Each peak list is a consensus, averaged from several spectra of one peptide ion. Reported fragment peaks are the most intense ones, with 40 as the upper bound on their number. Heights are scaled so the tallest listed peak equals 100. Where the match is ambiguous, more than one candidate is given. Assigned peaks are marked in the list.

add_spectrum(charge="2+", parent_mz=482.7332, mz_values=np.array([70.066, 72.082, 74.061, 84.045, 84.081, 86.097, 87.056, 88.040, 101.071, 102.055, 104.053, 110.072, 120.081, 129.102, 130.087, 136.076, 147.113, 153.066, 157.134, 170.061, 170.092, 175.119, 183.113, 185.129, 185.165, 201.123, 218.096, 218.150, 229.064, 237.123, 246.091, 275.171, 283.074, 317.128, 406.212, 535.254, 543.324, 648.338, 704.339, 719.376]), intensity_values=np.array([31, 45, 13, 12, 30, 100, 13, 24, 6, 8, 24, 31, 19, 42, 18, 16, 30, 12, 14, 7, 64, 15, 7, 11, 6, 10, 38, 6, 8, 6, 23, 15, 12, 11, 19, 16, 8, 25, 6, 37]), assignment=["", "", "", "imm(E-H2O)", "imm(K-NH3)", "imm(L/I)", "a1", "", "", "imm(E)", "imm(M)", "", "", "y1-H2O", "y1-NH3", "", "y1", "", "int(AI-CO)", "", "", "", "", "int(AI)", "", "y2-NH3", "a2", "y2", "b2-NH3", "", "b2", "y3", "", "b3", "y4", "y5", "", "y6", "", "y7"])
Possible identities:
1) NMAIEMGAK 99%
Modifications: none | Share of listed intensity explained: 61% | From protein: 3-isopropylmalate dehydratase large subunit (leuC, P0A6A6) | Position in protein: 221-229 | Species: Escherichia coli | Order not shown by the fragments: N1-M2

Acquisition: The sample material stems from Escherichia coli. Ions fragmented via HCD.